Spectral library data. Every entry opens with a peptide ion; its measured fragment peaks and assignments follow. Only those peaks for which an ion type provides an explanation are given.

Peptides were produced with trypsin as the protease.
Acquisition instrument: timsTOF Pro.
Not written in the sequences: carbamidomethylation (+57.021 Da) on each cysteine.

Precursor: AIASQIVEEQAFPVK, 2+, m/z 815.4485
- 1427.7443/46 y13-H2O
- 1375.7207/50 y12+i
- 1374.7117/47 y12
- 1159.6311/517 y10
- 1140.5848/65 b11
- 1069.5419/44 b10
- 1046.5471/1000 y9
- 1028.5380/115 y9-H2O
- 947.4780/561 y8
- 929.4592/41 y8-H2O
- 818.4375/318 y7
- 812.4485/56 b8
- 689.3951/202 y6
- 683.4101/47 b7
- 644.3455/86 y11²⁺
- 584.3363/232 b6
- 566.3254/79 b6-H2O
- 561.3355/110 y5
- 556.3466/90 a6
- 490.2996/273 y4
- 471.2527/366 b5
- 458.1843/53 EEQA internal
- 454.2284/36 b5-NH3
- 453.2425/127 b5-H2O
- 428.2480/29 SQIV internal
- 400.2158/142 IASQ internal
- 344.1947/27 FPV internal
- 343.2326/342 y3
- 342.1987/26 IVE internal
- 329.1797/97 SQI internal
- 287.1331/35 ASQ internal
- 256.1640/109 b3
How sure: high

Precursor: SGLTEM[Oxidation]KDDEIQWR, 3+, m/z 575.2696
- 1466.6536/1000 y11
- 961.4332/901 y7
- 846.4100/436 y6
- 731.3855/186 y5
- 724.8194/124 y11-H2O²⁺
- 713.3735/141 y5-H2O
- 674.2977/310 y10-H2O²⁺
- 618.7863/368 y9²⁺
- 602.3407/543 y4
- 545.2700/130 y8²⁺
- 489.2583/287 y3
- 488.2023/246 b9-H2O²⁺
- 470.2270/153 b5-H2O
- 361.2005/314 y2
How sure: high